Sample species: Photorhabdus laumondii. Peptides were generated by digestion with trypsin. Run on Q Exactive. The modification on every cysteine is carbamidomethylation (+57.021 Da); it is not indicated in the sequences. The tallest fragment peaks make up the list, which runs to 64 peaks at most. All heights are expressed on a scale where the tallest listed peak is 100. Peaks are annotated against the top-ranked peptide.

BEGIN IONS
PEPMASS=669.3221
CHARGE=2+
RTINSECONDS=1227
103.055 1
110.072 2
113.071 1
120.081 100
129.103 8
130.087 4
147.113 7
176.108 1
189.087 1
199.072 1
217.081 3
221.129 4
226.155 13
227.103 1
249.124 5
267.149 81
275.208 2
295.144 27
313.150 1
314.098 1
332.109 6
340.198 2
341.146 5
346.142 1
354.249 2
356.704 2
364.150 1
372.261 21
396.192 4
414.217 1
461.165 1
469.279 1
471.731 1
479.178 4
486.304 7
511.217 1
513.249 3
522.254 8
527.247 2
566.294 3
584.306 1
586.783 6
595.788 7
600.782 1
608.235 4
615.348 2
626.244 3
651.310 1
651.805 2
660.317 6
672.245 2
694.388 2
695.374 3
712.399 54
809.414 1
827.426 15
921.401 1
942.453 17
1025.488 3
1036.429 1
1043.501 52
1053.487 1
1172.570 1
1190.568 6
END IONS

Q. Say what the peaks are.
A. 147.113 (y1), 275.208 (y2), 372.261 (y3), 486.304 (y4), 615.348 (y5), 712.399 (y6), 356.704 (y6(2+)), 827.426 (y7), 414.217 (y7(2+)), 942.453 (y8), 471.731 (y8(2+)), 1043.501 (y9), 522.254 (y9(2+)), 1190.568 (y10), 595.788 (y10(2+)), 295.144 (b2), 396.192 (b3), 511.217 (b4), 626.244 (b5), 129.103 (y1-H2O), 130.087 (y1-NH3), 354.249 (y3-H2O), 469.279 (y4-NH3), 694.388 (y6-H2O), 695.374 (y6-NH3), 809.414 (y7-H2O), 1025.488 (y9-H2O), 513.249 (y9-H2O(2+)), 1172.570 (y10-H2O), 586.783 (y10-H2O(2+)), 608.235 (b5-H2O), 267.149 (a2), 660.317 (precursor-H2O(2+)), 189.087 (internal TD-CO), 199.072 (internal TD-H2O), 217.081 (internal TD), 221.129 (internal FT-CO), 226.155 (internal PK), 227.103 (internal PE), 249.124 (internal FT), 314.098 (internal TDD-H2O), 332.109 (internal TDD), 340.198 (internal NPK), 341.146 (internal PEN), 346.142 (internal FTD-H2O), 364.150 (internal FTD), 479.178 (internal FTDD), 566.294 (internal PENPK), 120.081 (F immonium)

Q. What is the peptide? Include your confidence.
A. FFTDDPENPKK
Confidence: 99%

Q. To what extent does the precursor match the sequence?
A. With a calculated m/z of 669.3222, the error comes to -0.2 ppm.

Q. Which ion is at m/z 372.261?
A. m/z 372.261 = y3; the last 3 residues (PKK), charge 1+.